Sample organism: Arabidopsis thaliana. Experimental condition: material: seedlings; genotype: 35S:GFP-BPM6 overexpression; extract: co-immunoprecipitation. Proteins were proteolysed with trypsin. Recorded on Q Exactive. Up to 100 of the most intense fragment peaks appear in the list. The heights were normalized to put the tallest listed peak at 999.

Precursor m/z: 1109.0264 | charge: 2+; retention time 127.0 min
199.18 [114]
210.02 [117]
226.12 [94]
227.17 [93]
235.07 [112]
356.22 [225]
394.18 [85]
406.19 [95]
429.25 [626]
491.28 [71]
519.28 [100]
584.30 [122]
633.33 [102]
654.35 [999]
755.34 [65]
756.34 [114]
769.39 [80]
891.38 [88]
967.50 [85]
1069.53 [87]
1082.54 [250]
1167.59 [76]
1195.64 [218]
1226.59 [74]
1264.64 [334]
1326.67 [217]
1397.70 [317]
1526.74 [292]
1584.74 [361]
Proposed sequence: SM[Oxidation]VDELEAMLDVVDPQPQGK 0.99
Modified residues: oxidation on M2
Formula: C93H153N23O35S2
Calculated monoisotopic mass: 2216.0341 Da
Explained intensity: 62%
Bonds covered: 10 of 19
Measured neutral mass: 2216.038 Da
Assignments: 429.25 (y4), 654.35 (y6), 769.39 (y7), 967.50 (y9), 1082.54 (y10), 1195.64 (y11), 1326.67 (y12), 1397.70 (y13), 1526.74 (y14), 235.07 (b2), 891.38 (b8), 756.34 (b7-CH4SO), 226.12 (PQ internal)